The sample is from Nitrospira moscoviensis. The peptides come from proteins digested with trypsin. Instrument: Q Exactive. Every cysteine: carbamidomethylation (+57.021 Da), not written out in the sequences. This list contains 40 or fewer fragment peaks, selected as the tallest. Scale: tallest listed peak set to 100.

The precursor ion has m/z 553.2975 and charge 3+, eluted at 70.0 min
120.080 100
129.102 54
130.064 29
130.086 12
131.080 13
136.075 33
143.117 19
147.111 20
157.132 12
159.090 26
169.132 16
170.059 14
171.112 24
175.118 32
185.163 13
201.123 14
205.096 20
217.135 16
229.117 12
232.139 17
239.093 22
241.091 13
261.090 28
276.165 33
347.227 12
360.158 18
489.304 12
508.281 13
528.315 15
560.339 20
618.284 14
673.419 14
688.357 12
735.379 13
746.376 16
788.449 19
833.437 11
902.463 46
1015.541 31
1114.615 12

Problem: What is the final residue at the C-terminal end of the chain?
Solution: Arginine, written R.

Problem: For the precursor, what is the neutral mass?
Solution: 1656.871 Da, which is the difference m/z − 1.00728 multiplied by 3.

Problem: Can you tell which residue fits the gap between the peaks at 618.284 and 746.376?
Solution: A gap of 128.092 fits lysine (K), residue mass 128.095.

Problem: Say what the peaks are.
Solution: 175.12: y1; 618.28: y5; 746.38: y6; 902.46: y8; 1015.54: y9; 508.28: y9++; 1114.62: y10; 171.11: b2; 735.38: y13-H2O++; 143.12: a2; 360.16: internal MEV

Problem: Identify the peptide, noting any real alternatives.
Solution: LGLMEVLGVKNEAER (90%)
Looks chimeric with: FGLDIAAASLK, charge 2, m/z 553.32; its peaks: 147.11: y1; 205.10: b2; 347.23: y3; 489.30: y5; 560.34: y6; 673.42: y7; 788.45: y8